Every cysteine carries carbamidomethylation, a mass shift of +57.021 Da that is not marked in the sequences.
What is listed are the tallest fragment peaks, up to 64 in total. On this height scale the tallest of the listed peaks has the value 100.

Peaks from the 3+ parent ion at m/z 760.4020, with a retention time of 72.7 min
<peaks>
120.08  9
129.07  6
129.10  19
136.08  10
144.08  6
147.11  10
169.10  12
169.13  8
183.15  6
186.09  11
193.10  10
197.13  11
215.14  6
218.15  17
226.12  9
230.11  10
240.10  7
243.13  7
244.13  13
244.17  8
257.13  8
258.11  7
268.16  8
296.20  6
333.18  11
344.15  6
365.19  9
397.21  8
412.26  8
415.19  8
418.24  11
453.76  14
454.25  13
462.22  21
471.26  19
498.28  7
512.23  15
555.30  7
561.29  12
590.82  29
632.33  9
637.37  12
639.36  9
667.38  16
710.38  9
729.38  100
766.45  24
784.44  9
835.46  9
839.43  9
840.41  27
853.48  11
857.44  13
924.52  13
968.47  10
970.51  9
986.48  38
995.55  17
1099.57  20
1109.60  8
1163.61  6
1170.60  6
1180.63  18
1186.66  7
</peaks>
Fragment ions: 147.11 y1 +K, 218.15 y2 +A, 333.18 y3 +D, 462.22 y4 +E, 561.29 y5 +V, 632.33 y6 +A, 729.38 y7 +P, 365.19 y7(2+), 857.44 y8 +Q, 986.48 y9 +E, 1099.57 y10 +L, 1170.60 y11 +A, 244.13 b2 +KD, 471.26 b4 +NL, 667.38 b6 +PV, 766.45 b7 +V, 853.48 b8 +S, 924.52 b9 +A, 995.55 b10 +A, 498.28 b10(2+), 1109.60 b11 +N, 555.30 b11(2+), 1180.63 b12 +A, 590.82 b12(2+), 129.10 y1-18, 839.43 y8-18, 840.41 y8-17, 968.47 y9-18, 226.12 b2-18, 835.46 b8-18, 418.24 b8-18(2+), 453.76 b9-18(2+), 454.25 b9-17(2+), 1163.61 b12-17, 169.10 int. PA, 169.13 int. PV-28, 186.09 int. AN, 197.13 int. PV, 215.14 int. LE-28, 230.11 int. SAA, 240.10 int. EQ-18, 243.13 int. LE, 257.13 int. AAN, 258.11 int. EQ, 268.16 int. PAV, 296.20 int. PVV, 397.21 int. PAVE, 512.23 int. PAVED
Top candidate: KDNLPVVSAANALEQPAVEDAK
Match probability: 0.99
Close rivals: none
Modified residues: none; Formula: C98H163N27O35; Calculated mass: 2278.1805 Da; Explained intensity: 84%; Bonds covered: 18 of 21; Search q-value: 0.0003; Residues whose order the peaks leave open: K1-D2, N3-L4, P5-V6

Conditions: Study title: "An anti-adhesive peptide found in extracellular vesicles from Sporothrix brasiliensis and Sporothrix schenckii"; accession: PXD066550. Organism(s): Sporothrix sp. EVs lyophilized, bead-lysed in 8 M urea, reduced (DTT), alkylated (iodoacetamide), trypsin-digested, stage-tip desalted; nanoLC C18 90-min gradient on Orbitrap Exploris 480, DDA with HCD. Enzyme: trypsin. Recorded with HCD fragmentation (instrument: Orbitrap Exploris 480).